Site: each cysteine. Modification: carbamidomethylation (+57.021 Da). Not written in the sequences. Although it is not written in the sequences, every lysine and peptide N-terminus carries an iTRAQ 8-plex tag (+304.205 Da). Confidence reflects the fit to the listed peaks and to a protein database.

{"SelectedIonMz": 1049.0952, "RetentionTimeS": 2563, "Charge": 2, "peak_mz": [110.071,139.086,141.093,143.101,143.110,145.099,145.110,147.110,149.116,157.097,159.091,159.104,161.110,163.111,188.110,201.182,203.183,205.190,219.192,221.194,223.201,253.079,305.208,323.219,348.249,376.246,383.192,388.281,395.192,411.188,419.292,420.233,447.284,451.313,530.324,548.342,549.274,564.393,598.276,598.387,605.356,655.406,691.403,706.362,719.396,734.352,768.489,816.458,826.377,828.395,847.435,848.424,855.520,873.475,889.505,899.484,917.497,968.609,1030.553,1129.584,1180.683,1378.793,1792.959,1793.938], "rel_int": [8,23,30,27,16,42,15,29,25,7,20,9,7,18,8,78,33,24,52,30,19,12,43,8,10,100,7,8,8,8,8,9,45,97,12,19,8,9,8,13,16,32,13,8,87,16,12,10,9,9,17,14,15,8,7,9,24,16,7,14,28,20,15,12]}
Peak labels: y1+ (451.31); y2+ (598.39); y3+ (655.41); y4+ (768.49); y5+ (855.52); y6+ (968.61); y8+ (1180.68); y10+ (1378.79); b1+ (376.25); b2+ (447.28); b3+ (548.34); b4+ (605.36); b5+ (719.40); b6+ (816.46); b7+ (917.50); b9+ (1129.58); b3-H2O+ (530.32); b7-H2O+ (899.48); a1+ (348.25); a2+ (419.29); a5+ (691.40); a7+ (889.51); internal PTPD (411.19)
Peptide: AATGNPTPDLSLGFK
Certainty: near certain, 99%
PTMs: only the fixed ones | Molecular formula: C80[13C]14H153N23[15N]2O28 | Theoretical neutral mass: 2096.1727 Da | Error: +1.5 ppm | Bond coverage: 13 of 14 | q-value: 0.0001 | Measured neutral mass: 2096.176 Da | Stretches of unproven order: P8-D9

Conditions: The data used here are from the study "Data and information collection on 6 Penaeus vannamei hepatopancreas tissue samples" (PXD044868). The sample was taken from Penaeus vannamei. The sample was digested using trypsin. Mass spectrometer: Q Exactive HF.